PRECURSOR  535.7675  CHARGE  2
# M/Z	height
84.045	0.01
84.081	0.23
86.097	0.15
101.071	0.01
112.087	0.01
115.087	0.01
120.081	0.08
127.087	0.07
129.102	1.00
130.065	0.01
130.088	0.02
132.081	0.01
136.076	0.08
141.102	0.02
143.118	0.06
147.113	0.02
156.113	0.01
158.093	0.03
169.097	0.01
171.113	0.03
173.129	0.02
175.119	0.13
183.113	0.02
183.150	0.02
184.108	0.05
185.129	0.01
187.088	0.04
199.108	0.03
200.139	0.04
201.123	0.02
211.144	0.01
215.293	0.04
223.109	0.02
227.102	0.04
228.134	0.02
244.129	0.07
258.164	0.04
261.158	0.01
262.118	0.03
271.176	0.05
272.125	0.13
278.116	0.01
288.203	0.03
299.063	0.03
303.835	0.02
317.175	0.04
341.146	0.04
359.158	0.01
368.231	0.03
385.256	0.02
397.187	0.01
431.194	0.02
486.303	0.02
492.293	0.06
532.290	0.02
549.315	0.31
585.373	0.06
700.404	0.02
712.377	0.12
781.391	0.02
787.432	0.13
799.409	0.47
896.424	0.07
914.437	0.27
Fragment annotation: 175.119 y1 +R; 288.203 y2 +L; 492.293 y4 +GF; 549.315 y5 +G; 712.377 y6 +Y; 799.409 y7 +S; 914.437 y8 +D; 272.125 b2 +[+57.0215]-VD; 359.158 b3 +S; 896.424 b8; 158.093 y1-NH3; 271.176 y2-NH3; 532.290 y5-NH3; 341.146 b3-H2O; 129.102 a1; 244.129 a2; 261.158 int(FL); 262.118 int(GGF); 278.116 int(YGG); 86.097 immonium L/I; 112.087 immonium R-NH3; 120.081 immonium F; 136.076 immonium Y
Best match: [+57.0215]-VDSYGGFLR 80%; something else 20%
Measured neutral mass: 1069.520 Da

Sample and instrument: Sample from Mus musculus. Recorded for this sample: strain: C57BL/6; material: knee joint cartilage; health: osteoarthritis (anterior cruciate ligament transection). The protease used was trypsin. Mass spectrometer used: Q Exactive HF.